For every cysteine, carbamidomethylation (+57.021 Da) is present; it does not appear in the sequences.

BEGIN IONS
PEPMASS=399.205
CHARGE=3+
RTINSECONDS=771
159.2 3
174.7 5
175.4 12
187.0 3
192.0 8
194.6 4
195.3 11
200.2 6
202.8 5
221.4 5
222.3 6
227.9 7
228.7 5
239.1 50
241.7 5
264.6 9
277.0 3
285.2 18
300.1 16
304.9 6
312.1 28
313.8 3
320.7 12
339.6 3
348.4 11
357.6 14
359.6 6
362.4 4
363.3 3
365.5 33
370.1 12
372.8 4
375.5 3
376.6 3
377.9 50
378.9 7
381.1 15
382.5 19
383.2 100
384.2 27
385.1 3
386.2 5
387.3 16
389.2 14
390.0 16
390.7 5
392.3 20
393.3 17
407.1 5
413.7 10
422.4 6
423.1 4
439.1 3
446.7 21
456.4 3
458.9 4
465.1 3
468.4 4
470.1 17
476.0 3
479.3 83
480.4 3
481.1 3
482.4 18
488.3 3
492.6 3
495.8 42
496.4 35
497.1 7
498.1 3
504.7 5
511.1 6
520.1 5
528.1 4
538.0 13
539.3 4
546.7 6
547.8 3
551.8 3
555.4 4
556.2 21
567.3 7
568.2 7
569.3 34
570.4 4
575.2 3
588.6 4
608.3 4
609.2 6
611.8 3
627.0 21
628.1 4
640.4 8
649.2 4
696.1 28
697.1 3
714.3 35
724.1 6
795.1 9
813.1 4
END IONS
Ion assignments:
y2 312.1
y3 383.2
y4 482.4
y5 569.3
y5²⁺ 285.2
y6 640.4
y6²⁺ 320.7
y8²⁺ 413.7
y9²⁺ 479.3
y10³⁺ 365.5
b2 239.1
b3 370.1
b5 556.2
b7 714.3
b7²⁺ 357.6
b4-H2O 439.1
y3 isotope 384.2
y5 isotope 570.4
Rank 1: THMSVASVAHR
How sure: 0.99
Alternatives: none in contention
Modified residues: none | Elemental formula: C49H82N18O15S | Monoisotopic mass: 1194.5928 Da | Cleavages seen: 8 of 10 | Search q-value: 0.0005 | Source protein: Putative transcriptional regulator (C8U37_1332, A0A2T5I7Z6) | Measured neutral mass: 1194.593 Da | Order not fixed by the main ion series: S4-V5, H10-R11

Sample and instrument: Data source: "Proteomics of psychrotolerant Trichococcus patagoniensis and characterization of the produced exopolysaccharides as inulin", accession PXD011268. The origin of the sample is Trichococcus patagoniensis. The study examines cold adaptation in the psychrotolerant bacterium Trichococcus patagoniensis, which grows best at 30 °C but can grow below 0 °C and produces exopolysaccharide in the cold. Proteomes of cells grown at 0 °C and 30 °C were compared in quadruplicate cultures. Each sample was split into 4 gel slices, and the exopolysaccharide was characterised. Sample details: strain: DSM 18806T; material: cells; treatment: growth at 30 °C; extract: French press lysate, in-gel tryptic digest; fraction: gel slice b. The protein sample was treated with trypsin for digestion. Instrument used: LTQ Orbitrap. Fragmentation used: CID. Expect fragment mass errors of up to 0.5 m/z.